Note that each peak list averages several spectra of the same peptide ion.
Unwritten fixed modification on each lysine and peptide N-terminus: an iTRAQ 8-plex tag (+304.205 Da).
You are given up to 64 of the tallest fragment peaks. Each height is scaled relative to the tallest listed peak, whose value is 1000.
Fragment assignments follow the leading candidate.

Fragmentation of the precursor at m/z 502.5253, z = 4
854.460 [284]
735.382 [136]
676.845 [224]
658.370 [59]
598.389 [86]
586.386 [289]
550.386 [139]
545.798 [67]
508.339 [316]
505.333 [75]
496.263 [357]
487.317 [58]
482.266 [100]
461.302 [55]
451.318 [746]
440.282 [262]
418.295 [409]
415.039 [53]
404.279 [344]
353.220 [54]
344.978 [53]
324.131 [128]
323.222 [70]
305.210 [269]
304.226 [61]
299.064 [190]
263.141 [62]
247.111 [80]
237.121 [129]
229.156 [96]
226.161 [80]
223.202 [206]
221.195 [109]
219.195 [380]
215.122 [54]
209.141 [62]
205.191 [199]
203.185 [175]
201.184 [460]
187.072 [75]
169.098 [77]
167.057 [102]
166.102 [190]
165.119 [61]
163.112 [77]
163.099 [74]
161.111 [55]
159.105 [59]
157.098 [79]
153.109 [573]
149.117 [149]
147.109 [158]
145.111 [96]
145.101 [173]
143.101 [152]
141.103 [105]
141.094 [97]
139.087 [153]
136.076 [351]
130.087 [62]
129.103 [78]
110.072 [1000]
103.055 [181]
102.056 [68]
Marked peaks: 451.318 -> y_1 +K | 226.161 -> y_1++ | 508.339 -> y_2 +G | 404.279 -> b_1 +V | 505.333 -> b_2 +T | 854.460 -> b_5 +YGE | 496.263 -> b_6++ +H | 545.798 -> b_7++ +V | 676.845 -> b_9++ +FD | 487.317 -> b_2-H2O | 324.131 -> GEH internal | 102.056 -> imm. E | 110.072 -> imm. H | 136.076 -> imm. Y | 305.210 -> cleaved tag
Candidate sequences:
#1 VTYGEHVFDFGK 99%
Formula: C80[13C]14H139N21[15N]2O25
Monoisotopic mass: 2006.0723 Da
Intensity explained: 39%
Cleavages seen: 8 of 11
From protein: Lysine--tRNA ligase, heat inducible (lysU, P0A8N5)
Protein positions: 311-322
Organism: Escherichia coli
Order taken from the database: Y3-E5, F8-D9

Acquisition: Sample source (organism): Escherichia coli. Tandem mass spectra were obtained by HCD.